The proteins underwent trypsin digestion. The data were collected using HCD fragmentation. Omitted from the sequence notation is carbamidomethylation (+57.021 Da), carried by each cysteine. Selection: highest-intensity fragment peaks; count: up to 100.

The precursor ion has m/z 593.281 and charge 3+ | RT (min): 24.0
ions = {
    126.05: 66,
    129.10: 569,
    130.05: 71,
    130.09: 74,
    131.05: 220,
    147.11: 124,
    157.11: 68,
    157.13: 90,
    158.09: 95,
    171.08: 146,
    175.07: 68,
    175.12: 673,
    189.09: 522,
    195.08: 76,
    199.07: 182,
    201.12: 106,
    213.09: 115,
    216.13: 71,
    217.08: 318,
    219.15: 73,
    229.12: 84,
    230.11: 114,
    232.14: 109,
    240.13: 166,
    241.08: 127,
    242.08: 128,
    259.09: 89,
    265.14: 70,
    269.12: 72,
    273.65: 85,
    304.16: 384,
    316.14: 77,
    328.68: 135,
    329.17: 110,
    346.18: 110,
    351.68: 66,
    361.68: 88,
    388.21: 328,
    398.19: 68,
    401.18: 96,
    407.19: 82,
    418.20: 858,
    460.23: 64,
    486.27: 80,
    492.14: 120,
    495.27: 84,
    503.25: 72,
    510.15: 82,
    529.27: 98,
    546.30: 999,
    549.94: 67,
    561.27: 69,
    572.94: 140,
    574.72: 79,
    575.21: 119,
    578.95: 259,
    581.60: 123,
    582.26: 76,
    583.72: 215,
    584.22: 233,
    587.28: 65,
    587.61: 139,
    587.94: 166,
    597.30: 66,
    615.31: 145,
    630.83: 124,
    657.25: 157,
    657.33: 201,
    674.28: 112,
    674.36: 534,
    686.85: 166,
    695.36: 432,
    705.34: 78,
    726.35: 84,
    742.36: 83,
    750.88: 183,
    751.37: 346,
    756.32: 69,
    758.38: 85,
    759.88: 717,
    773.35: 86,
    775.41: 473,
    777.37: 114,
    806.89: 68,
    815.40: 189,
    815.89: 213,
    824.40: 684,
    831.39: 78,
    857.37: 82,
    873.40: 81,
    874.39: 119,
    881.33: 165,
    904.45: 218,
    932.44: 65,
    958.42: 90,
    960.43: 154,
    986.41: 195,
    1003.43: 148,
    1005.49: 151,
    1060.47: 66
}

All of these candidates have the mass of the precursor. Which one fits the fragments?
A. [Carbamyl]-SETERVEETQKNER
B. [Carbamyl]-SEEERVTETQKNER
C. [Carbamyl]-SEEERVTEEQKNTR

Answer: B

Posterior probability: 99%
Peak assignments:
m/z 131.05: b1
m/z 157.11: y1-H2O
m/z 158.09: y1-NH3
m/z 175.12: y1
m/z 201.12: int VT
m/z 230.11: int TQ
m/z 241.08: int EE-H2O
m/z 242.08: b2-H2O
m/z 259.09: int EE
m/z 265.14: y4-NH3(2+)
m/z 273.65: y4(2+)
m/z 304.16: y2
m/z 328.68: y5-H2O(2+)
m/z 329.17: y5-NH3(2+)
m/z 388.21: y6(2+)
m/z 401.18: y3-NH3
m/z 418.20: y3
m/z 486.27: int ERVT
m/z 503.25: y8(2+)
m/z 529.27: y4-NH3
m/z 546.30: y4
m/z 549.94: y13(3+)
m/z 587.28: parent-H2O(3+)
m/z 587.61: parent-NH3(3+)
m/z 587.94: parent-NH3(3+) iso1
m/z 630.83: y10(2+)
m/z 657.25: b5-NH3
m/z 657.33: y5-NH3
m/z 674.28: b5
m/z 674.36: y5
m/z 686.85: y11-NH3(2+)
m/z 695.36: y11(2+)
m/z 750.88: y12-H2O(2+)
m/z 751.37: y12-NH3(2+)
m/z 756.32: b6-NH3
m/z 758.38: y6-NH3
m/z 759.88: y12(2+)
m/z 773.35: b6
m/z 775.41: y6
m/z 815.40: y13-H2O(2+)
m/z 815.89: y13-NH3(2+)
m/z 824.40: y13(2+)
m/z 857.37: b7-NH3
m/z 874.39: b7
m/z 904.45: y7
m/z 986.41: b8-NH3
m/z 1003.43: b8
m/z 1005.49: y8